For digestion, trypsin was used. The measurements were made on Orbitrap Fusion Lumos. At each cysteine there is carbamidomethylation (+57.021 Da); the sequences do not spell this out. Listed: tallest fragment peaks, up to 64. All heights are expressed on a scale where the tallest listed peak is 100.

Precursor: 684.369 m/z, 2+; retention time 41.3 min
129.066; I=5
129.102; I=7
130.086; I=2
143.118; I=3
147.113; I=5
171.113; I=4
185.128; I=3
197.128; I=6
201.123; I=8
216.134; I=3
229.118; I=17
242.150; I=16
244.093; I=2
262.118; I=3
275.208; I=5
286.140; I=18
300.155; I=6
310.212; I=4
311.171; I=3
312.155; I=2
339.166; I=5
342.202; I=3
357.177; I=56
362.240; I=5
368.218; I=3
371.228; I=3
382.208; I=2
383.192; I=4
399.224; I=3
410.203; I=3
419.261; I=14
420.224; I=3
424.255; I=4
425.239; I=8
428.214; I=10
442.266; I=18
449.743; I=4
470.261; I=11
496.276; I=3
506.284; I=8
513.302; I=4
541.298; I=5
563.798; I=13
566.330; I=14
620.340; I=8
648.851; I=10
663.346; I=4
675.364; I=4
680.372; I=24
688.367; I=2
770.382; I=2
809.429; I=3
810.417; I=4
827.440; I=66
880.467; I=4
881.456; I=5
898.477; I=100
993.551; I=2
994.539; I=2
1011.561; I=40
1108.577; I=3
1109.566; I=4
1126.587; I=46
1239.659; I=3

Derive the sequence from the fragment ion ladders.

The 2+ precursor at m/z 684.369 corresponds to a neutral mass of 1366.723 Da.

For the y series, read from the C-terminus and start from water plus a proton (19.018):
y1 147.113: +128.095 = K
y2 275.208: +128.095 = K
y3 362.240: +87.032 = S
y4 419.261: +57.021 = G
y5 566.330: +147.069 = F
y6 680.372: +114.042 = N
y7 827.440: +147.068 = F
y8 898.477: +71.037 = A
y9 1011.561: +113.084 = L/I
y10 1126.587: +115.026 = D
Gap from the last y ion to MH+: 241.14 = a gap consistent with L/I + Q

Here is the b series, read from the N-terminus and starting from a proton (1.007):
b? 129.066: +128.059 = a gap consistent with Q, or A + G
b? 242.150: +113.084 = L/I
b? 357.177: +115.027 = D
b? 470.261: +113.084 = L/I
b? 541.298: +71.037 = A
b? 688.367: +147.069 = F

These steps get as far as [gap 128.059]LDLAFNFGSKK, leaving the gaps open. Leu and Ile weigh the same, so both are written L.

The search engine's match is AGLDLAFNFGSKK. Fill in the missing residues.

AG accounts for the 128.059 gap (calc. 128.059).
Whole peptide: calculated 1366.725 Da, measured 1366.723.

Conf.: confident
Interpreted peaks: 898.477 (y8) | 827.440 (y7) | 357.177 (b4) | 1126.587 (y10) | 1011.561 (y9) | 680.372 (y6) | 442.266 (a5) | 286.140 (internal GLD) | 229.118 (internal LD) | 242.150 (b3) | 566.330 (y5) | 419.261 (y4) | 563.798 (y10(2+)) | 470.261 (b5) | 648.851 (y12(2+)) | 620.340 (y11(2+)) | 201.123 (internal LD-CO) | 506.284 (y9(2+)) | 129.102 (y1-H2O) | 300.155 (internal DLA) | 147.113 (y1) | 362.240 (y3) | 275.208 (y2) | 881.456 (y8-NH3) | 541.298 (b6) | 339.166 (b4-H2O) | 129.066 (b2) | 1109.566 (y10-NH3) | 675.364 (precursor-H2O(2+)) | 880.467 (y8-H2O) | 810.417 (y7-NH3) | 513.302 (a6) | 449.743 (y8(2+)) | 171.113 (internal GL) | 663.346 (y6-NH3) | 143.118 (internal GL-CO) | 216.134 (internal SK) | 185.128 (internal LA) | 809.429 (y7-H2O) | 399.224 (internal GLDL) | 1108.577 (y10-H2O) | 262.118 (internal FN) | 342.202 (internal LDL) | 420.224 (internal FGSK) | 130.086 (y1-NH3) | 994.539 (y9-NH3) | 688.367 (b7) | 993.551 (y9-H2O)